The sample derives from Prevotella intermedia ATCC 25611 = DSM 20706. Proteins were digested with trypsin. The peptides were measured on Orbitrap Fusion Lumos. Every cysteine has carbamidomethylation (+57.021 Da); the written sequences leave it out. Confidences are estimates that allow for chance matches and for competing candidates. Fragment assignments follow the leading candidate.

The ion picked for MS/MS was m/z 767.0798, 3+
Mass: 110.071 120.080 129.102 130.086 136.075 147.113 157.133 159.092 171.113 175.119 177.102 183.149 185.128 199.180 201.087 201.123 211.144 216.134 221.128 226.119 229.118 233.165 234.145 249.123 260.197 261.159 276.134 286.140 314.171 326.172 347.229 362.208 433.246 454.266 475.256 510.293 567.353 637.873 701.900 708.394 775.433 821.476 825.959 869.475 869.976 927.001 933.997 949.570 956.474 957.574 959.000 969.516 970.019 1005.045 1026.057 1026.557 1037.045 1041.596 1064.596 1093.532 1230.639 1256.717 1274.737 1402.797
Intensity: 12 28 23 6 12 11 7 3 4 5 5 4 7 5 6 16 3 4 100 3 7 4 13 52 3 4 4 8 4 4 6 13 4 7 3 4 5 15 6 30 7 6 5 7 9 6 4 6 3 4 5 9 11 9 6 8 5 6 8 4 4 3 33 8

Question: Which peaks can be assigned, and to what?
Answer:
147.113,y1
234.145,y2
347.229,y3
510.293,y4
708.394,y6
821.476,y7
949.570,y8
1064.596,y9
1274.737,y11
637.873,y11(2+)
1402.797,y13
701.900,y13(2+)
775.433,y14(2+)
825.959,y15(2+)
869.475,y16(2+)
933.997,y17(2+)
969.516,y18(2+)
1026.057,y19(2+)
249.123,b2
362.208,b3
433.246,b4
129.102,y1-H2O
130.086,y1-NH3
216.134,y2-H2O
1256.717,y11-H2O
221.128,a2
157.133,internal LA-CO
183.149,internal PL-CO
185.128,internal LA
201.087,internal AE
201.123,internal LS
211.144,internal PL
226.119,internal GAP
229.118,internal LD
233.165,internal FL-CO
261.159,internal FL
276.134,internal FGA
314.171,internal LAE
326.172,internal PLD
454.266,internal PLDK
475.256,internal LPTY
567.353,internal PLDKL
120.080,imm F
136.075,imm Y
869.976,y16(2+) 13C
970.019,y18(2+) 13C
1026.557,y19(2+) 13C

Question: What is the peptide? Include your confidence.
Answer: TFLAESTFGAPLDKLPTYLSK
Probability: 99%
Lower-ranked matches: none in contention

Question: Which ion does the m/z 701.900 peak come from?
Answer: At m/z 701.900 the ion is y13(2+), which denotes the last 13 residues (GAPLDKLPTYLSK), charge 2+.

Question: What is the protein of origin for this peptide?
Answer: Biopolymer transport protein ExbD/TolR (CLI71_07615, A0A0H5B023), residues 107 to 127 (other genes whose proteins hold it: 2).

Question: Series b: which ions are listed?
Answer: b2, b3 and b4.

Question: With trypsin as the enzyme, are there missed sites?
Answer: Yes, 1: after K14.